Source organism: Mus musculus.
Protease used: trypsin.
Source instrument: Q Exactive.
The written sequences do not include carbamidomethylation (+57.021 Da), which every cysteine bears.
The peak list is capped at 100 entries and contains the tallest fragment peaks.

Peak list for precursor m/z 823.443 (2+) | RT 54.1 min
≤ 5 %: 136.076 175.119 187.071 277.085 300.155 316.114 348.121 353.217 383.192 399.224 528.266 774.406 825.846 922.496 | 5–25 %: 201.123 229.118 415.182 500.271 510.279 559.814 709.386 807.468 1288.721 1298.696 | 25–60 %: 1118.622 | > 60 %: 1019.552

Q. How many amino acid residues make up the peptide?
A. 14 amino acid residues.

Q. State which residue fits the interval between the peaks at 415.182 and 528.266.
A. The separation is 113.084, consistent with leucine or isoleucine (L/I) at residue mass 113.084.

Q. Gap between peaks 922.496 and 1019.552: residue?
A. Gap of 97.056 observed, consistent with residue mass 97.053 for proline (P).

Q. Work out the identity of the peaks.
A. 175.119: y1, 807.468: y6, 922.496: y7, 1019.552: y8, 510.279: y8++, 1118.622: y9, 559.814: y9++, 1288.721: y11, 709.386: y12++, 229.118: b2, 415.182: b4, 528.266: b5, 201.123: a2, 500.271: a5, 187.071: internal-EG, 300.155: internal-EGI, 316.114: internal-EEG, 399.224: internal-EGIV, 136.076: Y immonium

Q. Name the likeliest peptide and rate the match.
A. VEEGIVPDKEYVLR
Certainty: almost certain

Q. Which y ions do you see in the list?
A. y1, y6, y7, y8, y9, y11 and y12.

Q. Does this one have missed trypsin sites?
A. 1 altogether: after K9.

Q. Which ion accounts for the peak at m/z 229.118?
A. The peak at m/z 229.118 is b2: the first 2 residues (VE), charge 1+.

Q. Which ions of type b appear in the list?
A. b2, b4 and b5.